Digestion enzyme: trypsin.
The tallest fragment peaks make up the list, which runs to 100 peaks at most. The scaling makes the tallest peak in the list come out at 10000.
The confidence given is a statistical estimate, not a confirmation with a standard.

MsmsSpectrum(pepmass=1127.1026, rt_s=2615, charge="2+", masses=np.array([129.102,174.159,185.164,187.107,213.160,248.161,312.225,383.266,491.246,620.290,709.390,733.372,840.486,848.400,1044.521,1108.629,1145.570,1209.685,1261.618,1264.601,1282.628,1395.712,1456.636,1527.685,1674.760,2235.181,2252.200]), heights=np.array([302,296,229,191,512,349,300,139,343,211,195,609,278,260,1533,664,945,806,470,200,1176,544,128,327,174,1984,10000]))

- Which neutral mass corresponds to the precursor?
  By the relation M = (m/z − 1.00728) × 2, M is 2252.191 Da.

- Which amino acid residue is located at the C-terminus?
  Lysine (K).

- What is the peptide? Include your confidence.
  VLVATSSSLLHTPVDLENETK (99%)

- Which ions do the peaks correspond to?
    129.102 y1-H2O
  185.164 a2
  213.160 b2
  248.161 y2
  312.225 b3
  383.266 b4
  491.246 y4
  620.290 y5
  733.372 y6
  840.486 b9-H2O
  848.400 y7
  1044.521 y9
  1108.629 b11
  1145.570 y10
  1209.685 b12
  1282.628 y11
  1395.712 y12

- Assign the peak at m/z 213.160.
  That's b2 at m/z 213.160, in other words the first 2 residues (VL), charge 1+.

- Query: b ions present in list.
  b2, b3, b4, b11 and b12.